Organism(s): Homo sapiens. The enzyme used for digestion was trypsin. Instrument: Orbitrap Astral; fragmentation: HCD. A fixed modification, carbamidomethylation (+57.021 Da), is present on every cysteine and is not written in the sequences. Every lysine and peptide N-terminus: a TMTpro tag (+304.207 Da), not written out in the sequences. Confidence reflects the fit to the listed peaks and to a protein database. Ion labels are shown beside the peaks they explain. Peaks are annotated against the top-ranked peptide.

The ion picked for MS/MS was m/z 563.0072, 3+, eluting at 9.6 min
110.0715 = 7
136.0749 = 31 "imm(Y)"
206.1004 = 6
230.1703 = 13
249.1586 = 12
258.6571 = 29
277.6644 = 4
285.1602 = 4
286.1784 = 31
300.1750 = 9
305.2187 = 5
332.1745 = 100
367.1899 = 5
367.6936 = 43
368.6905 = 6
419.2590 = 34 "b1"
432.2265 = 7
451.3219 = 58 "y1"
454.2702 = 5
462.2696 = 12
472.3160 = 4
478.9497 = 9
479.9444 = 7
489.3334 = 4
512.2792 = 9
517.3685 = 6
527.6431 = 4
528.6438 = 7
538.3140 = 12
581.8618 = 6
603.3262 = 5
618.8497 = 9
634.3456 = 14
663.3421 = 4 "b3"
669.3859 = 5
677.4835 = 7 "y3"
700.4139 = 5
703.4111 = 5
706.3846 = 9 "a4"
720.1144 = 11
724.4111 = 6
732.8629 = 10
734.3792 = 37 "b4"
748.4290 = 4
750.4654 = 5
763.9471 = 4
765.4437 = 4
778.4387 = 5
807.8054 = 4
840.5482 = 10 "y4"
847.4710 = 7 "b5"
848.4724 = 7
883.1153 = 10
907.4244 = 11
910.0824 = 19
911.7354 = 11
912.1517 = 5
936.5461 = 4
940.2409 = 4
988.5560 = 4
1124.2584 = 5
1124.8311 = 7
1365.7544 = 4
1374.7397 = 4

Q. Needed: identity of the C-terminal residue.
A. That is lysine (K).

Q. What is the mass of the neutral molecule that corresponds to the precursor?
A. First m/z − 1.00728, then × 3: 1686.000 Da.

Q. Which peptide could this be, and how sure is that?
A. NPM(ox)ALYILK (near certain, 99%)

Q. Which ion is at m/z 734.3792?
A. Peak at m/z 734.3792, assigned b4: the first 4 residues (NPMA), charge 1+.

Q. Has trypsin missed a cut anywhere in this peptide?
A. None.

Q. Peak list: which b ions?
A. b1, b3, b4 and b5.

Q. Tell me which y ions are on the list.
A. y1, y3 and y4.